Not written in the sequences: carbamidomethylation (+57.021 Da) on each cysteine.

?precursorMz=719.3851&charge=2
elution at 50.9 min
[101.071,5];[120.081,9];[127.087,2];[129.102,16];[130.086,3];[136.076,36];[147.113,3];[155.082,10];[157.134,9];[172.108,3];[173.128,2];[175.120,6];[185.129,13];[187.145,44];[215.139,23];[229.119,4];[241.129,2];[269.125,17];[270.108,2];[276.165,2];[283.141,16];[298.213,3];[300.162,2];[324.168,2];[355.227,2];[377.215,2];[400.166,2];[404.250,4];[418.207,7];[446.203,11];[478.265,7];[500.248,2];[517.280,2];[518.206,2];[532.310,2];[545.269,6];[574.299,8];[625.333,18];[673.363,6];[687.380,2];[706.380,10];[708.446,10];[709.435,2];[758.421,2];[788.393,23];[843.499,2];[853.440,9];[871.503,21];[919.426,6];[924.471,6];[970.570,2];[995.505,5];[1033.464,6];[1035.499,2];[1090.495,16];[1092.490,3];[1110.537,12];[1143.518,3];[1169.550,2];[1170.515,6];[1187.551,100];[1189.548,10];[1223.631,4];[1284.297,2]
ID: TLIDAAFSSGASAVK
Assignment confidence: 0.99
Modified residues: none | Calculated monoisotopic mass: 1436.7511 Da | Precursor error: +3.2 ppm | Explained intensity: 26% | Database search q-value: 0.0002 | Measured neutral mass: 1436.756 Da | Order taken from the database: T1-L2, G10-A11, S12-V14
Peaks accounted for: a2 187.145 | b2 215.139 | y1-H2O 129.102 | y12 1110.537 | y8 706.380 | y9 853.440 | imm(F) 120.081 | y10 924.471 | y11 995.505 | y4 404.250 | y13 1223.631 | y1 147.113 | y1-NH3 130.086 | y6 532.310
Probable co-eluting peptide: IAIKPGQYVPGNMYFTTTR (3+), giving y1 175.120 | b2 185.129 | y2 276.165 | b3 298.213 | y3 377.215 | y4 478.265 | y5 625.333 | y6 788.393 | b8 871.503 | b9 970.570 | y9 1090.495 | y10 1187.551

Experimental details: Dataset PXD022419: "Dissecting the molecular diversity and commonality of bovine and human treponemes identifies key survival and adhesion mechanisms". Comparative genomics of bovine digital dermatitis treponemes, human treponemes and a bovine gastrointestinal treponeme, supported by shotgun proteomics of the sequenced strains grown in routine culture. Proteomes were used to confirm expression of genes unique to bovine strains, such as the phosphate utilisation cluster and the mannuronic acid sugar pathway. Recorded for this sample: organism: Treponema pedis; material: cell pellet. Proteins were proteolysed with trypsin. Recorded on Q Exactive.